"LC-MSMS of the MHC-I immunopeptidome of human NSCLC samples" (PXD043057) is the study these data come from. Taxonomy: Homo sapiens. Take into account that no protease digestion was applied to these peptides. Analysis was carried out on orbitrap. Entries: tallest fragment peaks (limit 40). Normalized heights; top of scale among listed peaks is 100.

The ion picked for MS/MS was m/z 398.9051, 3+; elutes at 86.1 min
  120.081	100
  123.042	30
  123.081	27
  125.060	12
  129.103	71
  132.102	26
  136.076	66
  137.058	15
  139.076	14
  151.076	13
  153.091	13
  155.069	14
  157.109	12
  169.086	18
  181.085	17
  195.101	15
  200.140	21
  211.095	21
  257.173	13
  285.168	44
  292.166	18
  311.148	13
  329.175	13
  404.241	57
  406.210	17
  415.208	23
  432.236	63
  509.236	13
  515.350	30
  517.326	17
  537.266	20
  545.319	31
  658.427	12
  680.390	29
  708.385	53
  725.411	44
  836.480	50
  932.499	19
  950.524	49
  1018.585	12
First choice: RQFIYKNII
Confidence: 99%
Molecular formula: C57H91N15O13
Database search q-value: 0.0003
Protein match: Engulfment and cell motility protein 3 (ELMO3, Q96BJ8)
Position in protein: 260-268
Taxon: Homo sapiens
Annotation: 120.081 imm F | 136.076 imm Y | 432.236 b3 | 404.241 a3 | 708.385 b5 | 836.480 b6 | 950.524 b7 | 285.168 b2 | 545.319 b4 | 680.390 a5 | 132.102 y1 | 415.208 b3-NH3 | 292.166 internal YK | 517.326 a4 | 406.210 internal YKN | 257.173 a2